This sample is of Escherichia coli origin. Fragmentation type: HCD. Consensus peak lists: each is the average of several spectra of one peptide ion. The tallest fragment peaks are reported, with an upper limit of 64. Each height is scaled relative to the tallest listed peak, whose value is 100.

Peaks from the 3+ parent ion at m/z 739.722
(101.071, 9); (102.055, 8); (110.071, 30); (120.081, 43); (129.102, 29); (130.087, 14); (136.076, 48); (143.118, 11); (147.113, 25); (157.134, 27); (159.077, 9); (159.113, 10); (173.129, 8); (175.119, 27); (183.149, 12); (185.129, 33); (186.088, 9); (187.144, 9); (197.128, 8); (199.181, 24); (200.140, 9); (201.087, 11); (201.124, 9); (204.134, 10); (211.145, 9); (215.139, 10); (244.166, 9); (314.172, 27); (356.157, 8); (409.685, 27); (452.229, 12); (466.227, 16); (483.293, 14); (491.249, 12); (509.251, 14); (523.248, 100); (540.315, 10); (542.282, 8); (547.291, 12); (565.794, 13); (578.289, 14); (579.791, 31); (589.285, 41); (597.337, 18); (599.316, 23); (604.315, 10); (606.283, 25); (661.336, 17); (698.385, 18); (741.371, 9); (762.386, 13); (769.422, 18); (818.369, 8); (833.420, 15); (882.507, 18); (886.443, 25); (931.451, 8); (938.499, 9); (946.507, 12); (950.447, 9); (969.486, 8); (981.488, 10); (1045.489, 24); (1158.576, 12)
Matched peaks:
mz,ion
110.071,imm(H)
129.102,y1-H2O
130.087,y1-NH3
147.113,y1
157.134,a2
159.077,int. TG
185.129,b2
409.685,b7++
466.227,b8++
483.293,y5-CH4SO
523.248,b9++
540.315,y6-CH4SO
542.282,b5-CH4SO
547.291,y5
578.289,a5
579.791,b10++
597.337,y7-CH4SO
604.315,y6
606.283,b5
661.336,y7
698.385,y8-CH4SO
762.386,y8
769.422,y9-CH4SO
818.369,b7
833.420,y9
882.507,y10-CH4SO
931.451,b8
946.507,y10
981.488,b9-CH4SO
1045.489,b9
1158.576,b10
Proposed peptide: ALM(ox)HHPDINLILATGGPGM(ox)VK - 99%
Mods: oxidation on M3 and oxidation on M19 | Chemical formula: C97H161N27O28S2 | Bond coverage: 13 of 20 | Protein: Bifunctional aldehyde-alcohol dehydrogenase AdhE (adhE, P0A9Q7) | Residues: 180-200 | Organism: Escherichia coli | Order not fixed by the main ion series: A1-L2, M3-H5, P6-D7, P17-V20